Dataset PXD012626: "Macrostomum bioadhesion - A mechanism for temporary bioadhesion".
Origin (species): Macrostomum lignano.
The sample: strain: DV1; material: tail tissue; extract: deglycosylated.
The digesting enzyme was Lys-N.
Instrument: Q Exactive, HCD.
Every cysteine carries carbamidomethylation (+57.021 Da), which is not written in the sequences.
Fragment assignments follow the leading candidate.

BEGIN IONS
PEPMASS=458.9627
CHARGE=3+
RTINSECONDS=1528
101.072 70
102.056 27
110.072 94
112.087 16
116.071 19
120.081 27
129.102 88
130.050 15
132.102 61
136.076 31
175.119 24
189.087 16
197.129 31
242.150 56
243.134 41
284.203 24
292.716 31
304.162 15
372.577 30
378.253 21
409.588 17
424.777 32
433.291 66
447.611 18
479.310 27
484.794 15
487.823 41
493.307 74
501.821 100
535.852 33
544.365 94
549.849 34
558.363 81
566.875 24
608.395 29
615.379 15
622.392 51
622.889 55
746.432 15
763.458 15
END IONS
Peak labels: y1 +L 132.102, y6 763.458, b7^2 433.291, b8^2 +H 501.821, b9^2 +L 558.363, b10^2 +Q 622.392, y2-18 242.150, y2-17 243.134, y6-17 746.432, y10-17^2 615.379, b7-17^2 424.777, b8-17^2 493.307, b9-17^2 549.849, imm Q 101.072, imm H 110.072, imm R-17 112.087, b10^2+i 622.889
Interpretation: KTRIIPRHLQL [secure]
Modified residues: none
Theoretical neutral mass: 1373.8619 Da
Bond coverage: 5 of 10
Observed mass: 1373.866 Da
Peptide ends: one end was not made by the enzyme
Residues whose order the peaks leave open: K1-I5, P6-R7